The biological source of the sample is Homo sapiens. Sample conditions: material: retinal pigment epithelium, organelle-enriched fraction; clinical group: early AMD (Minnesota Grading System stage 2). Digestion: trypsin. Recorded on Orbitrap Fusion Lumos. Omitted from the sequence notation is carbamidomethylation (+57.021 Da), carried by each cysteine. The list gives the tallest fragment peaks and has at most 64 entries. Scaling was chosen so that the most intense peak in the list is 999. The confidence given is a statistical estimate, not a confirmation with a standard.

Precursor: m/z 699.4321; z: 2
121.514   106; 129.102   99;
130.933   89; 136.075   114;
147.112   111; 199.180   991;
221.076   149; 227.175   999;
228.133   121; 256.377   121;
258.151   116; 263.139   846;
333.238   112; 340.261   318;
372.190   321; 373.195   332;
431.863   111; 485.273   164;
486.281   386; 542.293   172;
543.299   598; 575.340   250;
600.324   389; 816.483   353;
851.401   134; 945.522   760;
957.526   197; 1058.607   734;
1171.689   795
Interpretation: LLILEQLLDSIK [99%]
Chemical formula: C65H116N14O19; Intensity explained: 54%; Cleavages seen: 6 of 11; Protein: HEAT repeat-containing protein 5A (HEATR5A, Q86XA9); Protein positions: 799-810; Organism: Homo sapiens; Precursor neutral mass: 1396.850 Da; Stretches of unproven order: Q6-L7, L8-I11
Peak assignments: {"227.175": "b2", "199.180": "a2", "1171.689": "y10", "945.522": "y8", "1058.607": "y9", "816.483": "y7", "340.261": "b3", "575.340": "y5", "147.112": "y1", "129.102": "y1-18"}